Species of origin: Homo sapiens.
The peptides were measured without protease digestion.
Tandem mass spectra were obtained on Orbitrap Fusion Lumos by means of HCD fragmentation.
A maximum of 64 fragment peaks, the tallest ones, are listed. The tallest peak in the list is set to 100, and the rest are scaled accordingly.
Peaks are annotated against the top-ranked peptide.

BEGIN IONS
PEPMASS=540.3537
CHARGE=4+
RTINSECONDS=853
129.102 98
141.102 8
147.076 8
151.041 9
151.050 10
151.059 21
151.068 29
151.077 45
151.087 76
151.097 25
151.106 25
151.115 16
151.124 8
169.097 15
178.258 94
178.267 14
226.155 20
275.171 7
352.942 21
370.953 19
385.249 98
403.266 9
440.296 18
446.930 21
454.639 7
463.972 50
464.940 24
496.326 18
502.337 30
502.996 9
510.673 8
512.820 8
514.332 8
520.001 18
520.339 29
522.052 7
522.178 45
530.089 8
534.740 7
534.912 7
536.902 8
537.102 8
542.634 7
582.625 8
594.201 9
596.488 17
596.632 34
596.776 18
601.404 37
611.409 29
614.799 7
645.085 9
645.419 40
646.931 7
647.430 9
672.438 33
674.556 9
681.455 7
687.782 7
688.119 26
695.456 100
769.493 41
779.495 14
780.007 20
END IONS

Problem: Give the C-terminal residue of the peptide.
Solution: Glutamine (Q).

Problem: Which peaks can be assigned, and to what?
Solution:
147.076 y1
226.155 b2
275.171 y2
385.249 y7^2+
403.266 y3
440.296 b13^3+
463.972 b14^3+
496.326 b15^3+
502.337 y4
520.001 b16^3+
520.339 b16^3+ 13C
601.404 y5
611.409 b12^2+
645.085 y19^3+
672.438 y6
687.782 y20^3+
695.456 b14^2+
769.493 y7
779.495 b16^2+

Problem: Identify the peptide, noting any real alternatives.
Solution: PKGKKAKGKKVAPAPAVVKKQ
P(correct): 0.99

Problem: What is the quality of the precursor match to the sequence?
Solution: The theoretical value, m/z 540.3532, yields a relative error of +0.9 ppm.